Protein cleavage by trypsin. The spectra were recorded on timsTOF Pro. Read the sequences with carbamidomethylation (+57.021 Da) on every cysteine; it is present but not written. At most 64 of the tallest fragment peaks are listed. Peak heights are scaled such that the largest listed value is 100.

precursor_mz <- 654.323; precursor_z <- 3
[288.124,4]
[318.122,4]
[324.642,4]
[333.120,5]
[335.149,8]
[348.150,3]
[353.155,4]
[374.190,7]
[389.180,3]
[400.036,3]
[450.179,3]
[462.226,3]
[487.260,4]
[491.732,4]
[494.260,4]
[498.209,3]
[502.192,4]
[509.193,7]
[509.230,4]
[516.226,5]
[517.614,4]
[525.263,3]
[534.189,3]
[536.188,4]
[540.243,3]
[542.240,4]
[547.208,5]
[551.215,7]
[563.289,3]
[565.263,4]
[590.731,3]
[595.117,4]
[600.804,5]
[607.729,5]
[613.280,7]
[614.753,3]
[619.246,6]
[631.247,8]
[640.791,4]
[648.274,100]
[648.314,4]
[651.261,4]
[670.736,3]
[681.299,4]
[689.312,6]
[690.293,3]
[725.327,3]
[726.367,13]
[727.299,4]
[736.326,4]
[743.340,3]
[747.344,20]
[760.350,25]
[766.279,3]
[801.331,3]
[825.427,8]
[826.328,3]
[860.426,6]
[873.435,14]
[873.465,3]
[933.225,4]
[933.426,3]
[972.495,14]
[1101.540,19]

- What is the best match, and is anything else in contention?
  FPLDSEALVELVPTDCR
Posterior probability: 0.99

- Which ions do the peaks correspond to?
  [(318.122, "y2-NH3+"), (324.642, "y5++"), (335.149, "y2+"), (450.179, "y3+"), (613.280, "int PLDSEA"), (631.247, "y5-NH3+"), (648.274, "y5+"), (689.312, "b6+"), (747.344, "y6+"), (760.350, "b7+"), (860.426, "y7+"), (873.435, "b8+"), (972.495, "b9+"), (1101.540, "b10+")]

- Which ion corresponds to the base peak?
  m/z 648.274 represents y5+, namely the last 5 residues (PTDCR), charge 1+.

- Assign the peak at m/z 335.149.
  It is y2+ at m/z 335.149: the last 2 residues (CR), charge 1+.

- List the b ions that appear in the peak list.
  b6, b7, b8, b9 and b10.

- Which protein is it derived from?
  Complement component 5 (c5, A0A8C9XJE4, Sander lucioperca), residues 1652 to 1668.